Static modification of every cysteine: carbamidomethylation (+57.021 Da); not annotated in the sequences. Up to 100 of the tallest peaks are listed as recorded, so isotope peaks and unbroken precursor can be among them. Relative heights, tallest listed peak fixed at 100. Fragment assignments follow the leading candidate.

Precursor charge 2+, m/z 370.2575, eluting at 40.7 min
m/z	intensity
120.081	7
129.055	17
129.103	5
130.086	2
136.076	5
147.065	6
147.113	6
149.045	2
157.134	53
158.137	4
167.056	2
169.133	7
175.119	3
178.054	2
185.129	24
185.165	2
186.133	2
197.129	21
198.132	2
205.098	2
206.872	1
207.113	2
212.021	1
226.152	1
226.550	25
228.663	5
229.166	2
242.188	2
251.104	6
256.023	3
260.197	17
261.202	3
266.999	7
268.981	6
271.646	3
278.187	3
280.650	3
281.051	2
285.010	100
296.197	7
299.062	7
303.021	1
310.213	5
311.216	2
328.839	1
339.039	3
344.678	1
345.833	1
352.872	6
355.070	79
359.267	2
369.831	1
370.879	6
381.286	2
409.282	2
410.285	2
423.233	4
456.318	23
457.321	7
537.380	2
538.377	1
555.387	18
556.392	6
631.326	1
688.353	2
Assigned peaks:
mz,ion
147.113,y1
260.197,y2
359.267,y3
456.318,y4
228.663,y4++
555.387,y5
185.129,b2
129.103,y1-H2O
130.086,y1-NH3
242.188,y2-H2O
157.134,a2
296.197,VPV internal
310.213,IVP internal
409.282,IVPV internal
158.137,a2 M+1
186.133,b2 M+1
229.166,y4++ M+1
261.202,y2 M+1
311.216,IVP internal M+1
457.321,y4 M+1
556.392,y5 M+1
Hits:
- AIVPVIK, very high, 98%
Precursor error: +0.1 ppm
Share of listed intensity explained: 35%
Cleavages seen: 5 of 6
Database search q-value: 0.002
Stretches of unproven order: A1-I2

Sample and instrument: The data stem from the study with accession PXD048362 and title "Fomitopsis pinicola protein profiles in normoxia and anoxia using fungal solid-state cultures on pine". Sample species: Fomitopsis pinicola. The digesting enzyme was trypsin. These spectra were measured on Orbitrap Exploris 480.